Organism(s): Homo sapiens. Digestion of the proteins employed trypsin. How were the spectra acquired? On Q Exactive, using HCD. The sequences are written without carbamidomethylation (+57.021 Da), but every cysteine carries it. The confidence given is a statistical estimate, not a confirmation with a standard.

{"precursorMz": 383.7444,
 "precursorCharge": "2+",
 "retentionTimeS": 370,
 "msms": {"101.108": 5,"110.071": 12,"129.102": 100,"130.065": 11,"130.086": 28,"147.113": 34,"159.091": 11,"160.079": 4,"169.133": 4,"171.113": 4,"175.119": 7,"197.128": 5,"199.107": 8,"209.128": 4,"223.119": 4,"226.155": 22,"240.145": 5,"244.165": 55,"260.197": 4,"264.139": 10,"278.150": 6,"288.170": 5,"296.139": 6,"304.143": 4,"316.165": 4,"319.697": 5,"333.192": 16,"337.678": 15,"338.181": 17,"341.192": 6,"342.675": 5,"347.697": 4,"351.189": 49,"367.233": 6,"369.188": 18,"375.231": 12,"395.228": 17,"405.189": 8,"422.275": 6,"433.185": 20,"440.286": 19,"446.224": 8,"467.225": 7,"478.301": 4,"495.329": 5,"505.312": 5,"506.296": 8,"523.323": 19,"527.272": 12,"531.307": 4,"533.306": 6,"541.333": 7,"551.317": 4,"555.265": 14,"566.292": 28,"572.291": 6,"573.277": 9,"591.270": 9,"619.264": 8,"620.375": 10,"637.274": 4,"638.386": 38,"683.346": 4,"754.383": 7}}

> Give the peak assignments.
147.11 y(1) +K, 244.17 y(2) +P, 440.29 y(4) +PV, 541.33 y(5) +T, 638.39 y(6) +P, 319.70 y(6)(2+), 226.16 b(2) +KP, 523.32 b(5) +TPV, 620.38 b(6) +P, 129.10 y(1)-H2O, 130.09 y(1)-NH3, 422.28 y(4)-H2O, 209.13 b(2)-NH3, 505.31 b(5)-H2O, 506.30 b(5)-NH3, 101.11 a(1), 495.33 a(5), 375.23 prec-NH3(2+), 395.23 internal PTPV

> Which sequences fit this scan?
1) KPTPVPK [99%]

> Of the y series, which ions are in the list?
y1, y2, y4, y5 and y6.

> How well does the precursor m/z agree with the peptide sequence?
With a calculated m/z of 383.7447, the error comes to -0.8 ppm.

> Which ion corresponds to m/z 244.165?
The peak at m/z 244.165 is y(2): the last 2 residues (PK), charge 1+.

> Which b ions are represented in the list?
b2, b5 and b6.